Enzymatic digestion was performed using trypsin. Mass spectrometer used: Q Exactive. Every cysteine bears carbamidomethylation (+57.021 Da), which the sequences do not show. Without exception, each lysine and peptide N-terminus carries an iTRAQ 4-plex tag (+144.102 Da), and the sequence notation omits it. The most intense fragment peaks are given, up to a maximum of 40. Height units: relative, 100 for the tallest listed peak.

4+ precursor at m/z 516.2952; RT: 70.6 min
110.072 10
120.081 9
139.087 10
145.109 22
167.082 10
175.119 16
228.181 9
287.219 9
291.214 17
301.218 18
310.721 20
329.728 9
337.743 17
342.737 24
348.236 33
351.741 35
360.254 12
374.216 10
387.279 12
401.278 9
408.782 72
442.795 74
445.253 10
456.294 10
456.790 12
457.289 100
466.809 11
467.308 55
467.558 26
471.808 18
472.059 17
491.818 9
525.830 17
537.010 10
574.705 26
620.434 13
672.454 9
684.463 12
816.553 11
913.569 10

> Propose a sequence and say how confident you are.
LKATVT(+79.97)PS(+79.97)PVKGK - probable, 95%

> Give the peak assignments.
442.795 -> b6-H3PO4++ | 408.782 -> y5++ | 351.741 -> b4++ | 348.236 -> y2+ | 342.737 -> b4-H2O++ | 145.109 -> tag ion | 310.721 -> y3++ | 301.218 -> b3++ | 291.214 -> y1+ | 620.434 -> y3+ | 360.254 -> y4++ | 684.463 -> b4-H2O+ | 816.553 -> y5+ | 491.818 -> y7-H3PO4++ | 401.278 -> b5++

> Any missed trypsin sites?
2; cleavage was missed after K2 and K11.

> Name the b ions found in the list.
b3, b4 and b5.